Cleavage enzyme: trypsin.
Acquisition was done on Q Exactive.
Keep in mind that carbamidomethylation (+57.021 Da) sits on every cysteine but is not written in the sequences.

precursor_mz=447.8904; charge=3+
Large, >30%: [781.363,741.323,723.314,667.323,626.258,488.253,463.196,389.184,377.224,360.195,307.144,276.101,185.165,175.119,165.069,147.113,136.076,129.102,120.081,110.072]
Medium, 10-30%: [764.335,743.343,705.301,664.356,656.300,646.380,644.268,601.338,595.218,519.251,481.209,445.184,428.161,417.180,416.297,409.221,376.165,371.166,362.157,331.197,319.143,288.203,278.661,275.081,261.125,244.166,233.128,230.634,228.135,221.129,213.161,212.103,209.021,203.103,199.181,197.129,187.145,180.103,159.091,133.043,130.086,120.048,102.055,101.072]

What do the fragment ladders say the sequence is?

The precursor has m/z 447.8904 and charge 3+, which gives a neutral mass of 1340.649 Da.

y series | from C-terminus | start H2O + H+ (19.018):
y1 147.113: +128.095 = K
y2 307.144: +160.031 = C(+57.02)
y4 481.209: +174.065 = a mass that would fit S + S
y5 644.268: +163.059 = Y
y6 741.323: +97.055 = P
From the end of the y ladder to the whole peptide (MH+): 600.33 = an open gap

b series, read from the N-terminus, starting from a proton (1.007):
b2 213.161: +212.154 = maybe L/I + V; order not shown
b3 360.195: +147.034 = M(+15.99)
b4 488.253: +128.058 = Q
b5 601.338: +113.085 = L/I

The steps fix (212.154 Da)M(ox)QLPY(174.065 Da)CK, where a mass stands for residues that they leave open. I and L are not distinguished.

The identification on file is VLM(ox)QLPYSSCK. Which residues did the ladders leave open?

212.154: VL, 212.152 by calculation
174.065: SS, 174.064 by calculation
The peptide's calculated mass is 1340.647 Da.

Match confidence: very strong, 99%
Peak annotations:
- y(1), 147.113
- y(2), 307.144
- y(4), 481.209
- y(5), 644.268
- y(6), 741.323
- y(6)(2+), 371.166
- b(2), 213.161
- b(3), 360.195
- b(4), 488.253
- b(5), 601.338
- y(1)-H2O, 129.102
- y(1)-NH3, 130.086
- y(3)-H2O, 376.165
- y(4)-H2O, 463.196
- y(5)-H2O, 626.258
- y(6)-H2O, 723.314
- y(6)-H2O(2+), 362.157
- a(2), 185.165
- LM(ox)Q internal, 389.184
- PYSSC internal, 595.218
- imm(Q), 101.072
- imm(C(cam)), 133.043
- imm(Y), 136.076